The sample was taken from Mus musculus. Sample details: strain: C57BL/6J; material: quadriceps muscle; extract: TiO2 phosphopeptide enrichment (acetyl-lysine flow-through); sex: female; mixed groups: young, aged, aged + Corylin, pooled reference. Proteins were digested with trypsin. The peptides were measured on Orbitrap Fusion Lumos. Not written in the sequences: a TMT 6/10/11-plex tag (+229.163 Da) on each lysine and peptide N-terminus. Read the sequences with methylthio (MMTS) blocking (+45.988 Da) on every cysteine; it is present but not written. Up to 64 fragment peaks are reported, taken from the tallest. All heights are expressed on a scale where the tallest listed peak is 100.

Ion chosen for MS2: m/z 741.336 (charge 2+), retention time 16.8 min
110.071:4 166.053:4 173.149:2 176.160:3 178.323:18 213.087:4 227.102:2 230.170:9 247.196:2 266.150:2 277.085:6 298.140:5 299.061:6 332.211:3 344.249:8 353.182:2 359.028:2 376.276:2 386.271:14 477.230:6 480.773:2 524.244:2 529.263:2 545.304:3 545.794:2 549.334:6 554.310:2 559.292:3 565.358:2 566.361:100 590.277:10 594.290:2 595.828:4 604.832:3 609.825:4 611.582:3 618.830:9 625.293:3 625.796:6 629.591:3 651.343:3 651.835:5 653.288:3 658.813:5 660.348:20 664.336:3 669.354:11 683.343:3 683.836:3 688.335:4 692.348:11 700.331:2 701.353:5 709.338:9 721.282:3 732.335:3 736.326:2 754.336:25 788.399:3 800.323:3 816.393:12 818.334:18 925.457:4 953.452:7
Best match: RPT[Phospho]PPASGNEM[Oxidation]
Certainty: confident, 99%
Other candidates: none
Chemical formula: C55[13C]4H98N16[15N]O23PS | Calculated monoisotopic mass: 1480.6584 Da | Bond coverage: 5 of 10 | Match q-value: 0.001 | Precursor neutral mass: 1480.657 Da | Specificity: one end was not made by the enzyme | Order not fixed by the main ion series: P2-T3, P5-N9
Fragment ions: 166.053 (y1), 721.282 (y7), 818.334 (y8), 386.271 (b1), 664.336 (b3), 594.290 (b9^2), 658.813 (b10^2), 277.085 (y2-18), 754.336 (y8-64), 800.323 (y8-18), 566.361 (b3-98), 545.304 (b9-98^2), 609.825 (b10-98^2), 692.348 (p-98^2), 709.338 (p-64^2), 732.335 (p-18^2), 266.150 (internal PPA), 353.182 (internal PPAS), 524.244 (internal PPASGN), 230.170 (whole tag)